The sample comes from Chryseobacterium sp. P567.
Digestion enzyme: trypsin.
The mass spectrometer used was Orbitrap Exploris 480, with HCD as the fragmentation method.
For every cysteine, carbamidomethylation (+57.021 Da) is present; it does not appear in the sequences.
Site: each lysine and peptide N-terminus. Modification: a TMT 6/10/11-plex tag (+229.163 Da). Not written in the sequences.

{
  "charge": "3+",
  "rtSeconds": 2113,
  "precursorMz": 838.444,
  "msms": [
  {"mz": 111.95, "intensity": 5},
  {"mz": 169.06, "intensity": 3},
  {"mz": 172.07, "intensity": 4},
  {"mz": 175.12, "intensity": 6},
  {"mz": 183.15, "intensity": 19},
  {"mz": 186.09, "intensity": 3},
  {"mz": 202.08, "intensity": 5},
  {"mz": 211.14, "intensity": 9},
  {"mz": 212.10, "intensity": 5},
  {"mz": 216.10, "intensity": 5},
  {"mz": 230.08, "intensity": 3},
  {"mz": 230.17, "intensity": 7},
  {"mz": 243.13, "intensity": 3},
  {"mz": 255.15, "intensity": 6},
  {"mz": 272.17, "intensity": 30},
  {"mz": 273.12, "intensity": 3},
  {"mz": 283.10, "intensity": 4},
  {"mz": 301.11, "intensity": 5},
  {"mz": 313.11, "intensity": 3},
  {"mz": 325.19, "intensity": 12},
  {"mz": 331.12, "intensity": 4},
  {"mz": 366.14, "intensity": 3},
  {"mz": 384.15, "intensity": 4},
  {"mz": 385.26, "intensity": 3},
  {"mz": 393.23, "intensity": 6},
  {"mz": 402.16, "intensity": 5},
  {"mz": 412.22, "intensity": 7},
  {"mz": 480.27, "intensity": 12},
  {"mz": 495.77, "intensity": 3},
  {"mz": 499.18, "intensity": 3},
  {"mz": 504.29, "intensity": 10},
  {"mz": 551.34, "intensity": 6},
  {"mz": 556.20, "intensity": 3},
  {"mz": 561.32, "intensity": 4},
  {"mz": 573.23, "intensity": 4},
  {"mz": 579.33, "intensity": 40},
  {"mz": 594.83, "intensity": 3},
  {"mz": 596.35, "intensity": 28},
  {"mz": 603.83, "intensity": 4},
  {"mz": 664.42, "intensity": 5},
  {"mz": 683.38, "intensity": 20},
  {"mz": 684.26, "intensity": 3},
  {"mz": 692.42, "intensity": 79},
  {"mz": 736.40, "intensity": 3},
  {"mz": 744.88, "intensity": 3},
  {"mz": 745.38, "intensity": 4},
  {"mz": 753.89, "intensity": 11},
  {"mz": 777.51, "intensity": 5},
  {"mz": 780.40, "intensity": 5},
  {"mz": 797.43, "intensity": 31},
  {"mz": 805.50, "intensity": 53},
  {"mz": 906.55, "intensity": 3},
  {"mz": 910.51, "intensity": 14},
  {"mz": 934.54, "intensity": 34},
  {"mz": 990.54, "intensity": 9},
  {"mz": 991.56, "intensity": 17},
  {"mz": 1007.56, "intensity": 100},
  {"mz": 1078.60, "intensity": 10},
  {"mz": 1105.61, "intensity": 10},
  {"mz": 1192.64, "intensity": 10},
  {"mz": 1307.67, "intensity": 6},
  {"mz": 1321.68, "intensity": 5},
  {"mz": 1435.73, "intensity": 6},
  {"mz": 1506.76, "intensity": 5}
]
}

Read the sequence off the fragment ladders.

Neutral precursor mass: 2512.310 Da, from m/z 838.444 at charge 3+.

The y ladder begins at 19.018 (water plus a proton) and is read from the C-terminus:
y1 175.12: +156.10 = R
y2 272.17: +97.05 = P
y3 385.26: +113.09 = L/I
y5 596.35: +211.09 = a gap that fits N + P (order open)
y6 683.38: +87.03 = S
y7 797.43: +114.05 = N
y8 910.51: +113.08 = L/I
y9 1007.56: +97.05 = P
y10 1078.60: +71.04 = A
y11 1192.64: +114.04 = N
y12 1307.67: +115.03 = D
From the last y ion to the whole peptide (MH+): 1205.65 = unidentified residues

b series, N-terminal end first, starting from the mass of a proton (1.007):
b1 393.23: +392.22 = Y with the terminal +229.16
b2 480.27: +87.04 = S
b3 579.33: +99.06 = V
b4 692.42: +113.09 = L/I
b5 805.50: +113.08 = L/I
b6 934.54: +129.04 = E
b7 991.56: +57.02 = G
b8 1105.61: +114.05 = N
b10 1321.68: +216.07 = a gap that fits D + T, or E + S (order open)
b11 1435.73: +114.05 = N
b12 1506.76: +71.03 = A

b 1105.61 plus y 1307.67 differs from the neutral mass plus two protons by 101.04 = T

These steps get as far as YSVLLEGNTDNAPLNS<211.09>LPR, leaving the gaps open. Mass does not tell L from I, so L stands for either.

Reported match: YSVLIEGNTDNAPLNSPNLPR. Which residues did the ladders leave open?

211.09 Da is PN, whose residues add up to 211.096.
Total: 2512.312 Da calculated, 2512.310 Da from the precursor.

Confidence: firm
Fragment assignments: 172.07 [internal GN]; 175.12 [y1]; 183.15 [internal PL-CO]; 186.09 [internal NA]; 211.14 [internal PL]; 212.10 [internal PN]; 216.10 [internal NT]; 230.08 [internal DN]; 230.17 [intact tag]; 243.13 [internal IE]; 255.15 [y2-NH3]; 272.17 [y2]; 273.12 [internal GNT]; 283.10 [internal EGN-H2O]; 301.11 [internal EGN]; 313.11 [internal NTD-H2O]; 325.19 [internal PLN]; 331.12 [internal NTD]; 385.26 [y3]; 393.23 [b1]; 402.16 [internal EGNT]; 412.22 [internal PLNS]; 480.27 [b2]; 495.77 [y9-NH3^2]; 504.29 [y9^2]; 551.34 [a3]; 561.32 [b3-H2O]; 579.33 [b3]; 596.35 [y5]; 664.42 [a4]; 683.38 [y6]; 692.42 [b4]; 777.51 [a5]; 780.40 [y7-NH3]; 797.43 [y7]; 805.50 [b5]; 906.55 [a6]; 910.51 [y8]; 934.54 [b6]; 990.54 [y9-NH3]; 991.56 [b7]; 1007.56 [y9]; 1078.60 [y10]; 1105.61 [b8]; 1192.64 [y11]; 1307.67 [y12]; 1321.68 [b10]; 1435.73 [b11]; 1506.76 [b12]